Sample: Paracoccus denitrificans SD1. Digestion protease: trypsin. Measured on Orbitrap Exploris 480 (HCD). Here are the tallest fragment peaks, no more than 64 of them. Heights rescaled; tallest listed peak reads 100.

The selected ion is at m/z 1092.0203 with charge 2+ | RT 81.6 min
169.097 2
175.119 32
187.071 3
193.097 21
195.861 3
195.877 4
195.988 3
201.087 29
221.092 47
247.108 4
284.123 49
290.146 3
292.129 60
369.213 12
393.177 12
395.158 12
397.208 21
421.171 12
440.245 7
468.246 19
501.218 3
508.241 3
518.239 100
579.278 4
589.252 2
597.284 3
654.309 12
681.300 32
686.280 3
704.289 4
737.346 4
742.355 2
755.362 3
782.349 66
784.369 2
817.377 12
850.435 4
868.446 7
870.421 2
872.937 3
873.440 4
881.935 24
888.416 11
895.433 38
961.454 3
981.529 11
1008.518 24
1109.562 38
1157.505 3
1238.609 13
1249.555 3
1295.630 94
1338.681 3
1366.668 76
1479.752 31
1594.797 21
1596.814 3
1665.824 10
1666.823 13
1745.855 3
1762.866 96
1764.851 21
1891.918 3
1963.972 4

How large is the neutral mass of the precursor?
Take the m/z, subtract 1.00728, multiply what remains by 2, and you get 2182.026 Da.

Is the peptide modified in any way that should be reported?
No, nothing to report.

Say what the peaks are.
internal PA (169.097), y(1) (175.119), internal AD (187.071), a(2) (193.097), internal AE (201.087), b(2) (221.092), internal PAD (284.123), y(2) (290.146), b(3) (292.129), a(4) (393.177), internal PADL (397.208), b(4) (421.171), internal PADLA (468.246), y(4)-17 (501.218), y(4) (518.239), y(5) (681.300), b(7)-18 (686.280), b(7) (704.289), y(6) (782.349), b(8) (817.377), y(16)-18^2 (872.937), y(16)-18^2 M+1 (873.440), y(16)^2 (881.935), b(9) (888.416), y(7) (895.433), y(8) (1008.518), y(9) (1109.562), b(12)-18 (1157.505), y(10) (1238.609), y(11) (1295.630), y(12) (1366.668), y(13) (1479.752), y(16)-17 (1745.855), b(17) (1762.866), y(17) (1891.918)

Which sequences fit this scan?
{"GYAEPADLAGETLITYPMDR": "confident"}

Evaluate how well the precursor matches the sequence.
The error is +0.4 ppm, given a calculated m/z of 1092.0199.

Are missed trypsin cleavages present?
The peptide contains none.

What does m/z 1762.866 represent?
Identity of m/z 1762.866: b(17) - the first 17 residues (GYAEPADLAGETLITYP), charge 1+.

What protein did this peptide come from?
HTH-type transcriptional regulator MetR (Pden_2318, A1B4G5), residues 181 to 200.